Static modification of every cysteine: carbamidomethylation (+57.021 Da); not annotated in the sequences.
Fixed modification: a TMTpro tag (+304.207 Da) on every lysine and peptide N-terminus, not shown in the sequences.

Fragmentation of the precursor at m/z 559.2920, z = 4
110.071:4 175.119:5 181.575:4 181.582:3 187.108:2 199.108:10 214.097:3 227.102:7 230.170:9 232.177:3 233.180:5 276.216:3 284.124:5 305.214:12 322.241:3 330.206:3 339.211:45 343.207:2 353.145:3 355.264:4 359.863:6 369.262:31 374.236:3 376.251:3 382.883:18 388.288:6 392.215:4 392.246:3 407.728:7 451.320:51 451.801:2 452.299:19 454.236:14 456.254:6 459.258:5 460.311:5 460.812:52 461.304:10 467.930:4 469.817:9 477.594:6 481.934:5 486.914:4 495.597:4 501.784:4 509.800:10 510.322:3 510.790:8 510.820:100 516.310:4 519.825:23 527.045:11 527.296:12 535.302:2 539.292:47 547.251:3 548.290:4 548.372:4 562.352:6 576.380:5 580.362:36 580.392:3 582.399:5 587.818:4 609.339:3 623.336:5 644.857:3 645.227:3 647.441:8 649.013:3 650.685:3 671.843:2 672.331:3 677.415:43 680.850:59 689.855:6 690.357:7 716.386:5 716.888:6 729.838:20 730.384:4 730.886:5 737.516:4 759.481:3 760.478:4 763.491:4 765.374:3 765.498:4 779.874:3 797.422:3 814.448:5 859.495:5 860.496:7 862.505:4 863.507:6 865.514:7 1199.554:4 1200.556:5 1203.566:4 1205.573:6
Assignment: SHREPPS(+79.97)PADVPEK
Certainty: 99%
Also possible: none close
Modified residues: phosphorylation on S7
Molecular formula: C82[13C]14H155N22[15N]4O32P
Calculated mass: 2233.1389 Da
Bonds covered: 9 of 13
Taxon: Mus musculus
Fragment assignments:
451.320 y1
580.362 y2
677.415 y3
339.211 y3^2+
392.246 b1
343.207 b3^2+
814.448 b4
407.728 b4^2+
456.254 b5^2+
672.331 b9^2+
729.838 b10^2+
562.352 y2-H2O
330.206 y3-H2O^2+
797.422 b4-NH3
539.292 b7-H3PO4^2+
587.818 b8-H3PO4^2+
623.336 b9-H3PO4^2+
680.850 b10-H3PO4^2+
730.384 b11-H3PO4^2+
284.124 internal PAD
645.227 internal PPS(+79.97)PAD
110.071 immonium H
305.214 cleaved tag
730.886 b11-H3PO4^2+ isotope

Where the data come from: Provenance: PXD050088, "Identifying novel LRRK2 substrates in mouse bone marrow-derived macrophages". Source organism: Mus musculus. Conditions of this sample: material: bone marrow-derived macrophages. The protein sample was treated with trypsin for digestion. Recorded with HCD fragmentation (instrument: Orbitrap Eclipse).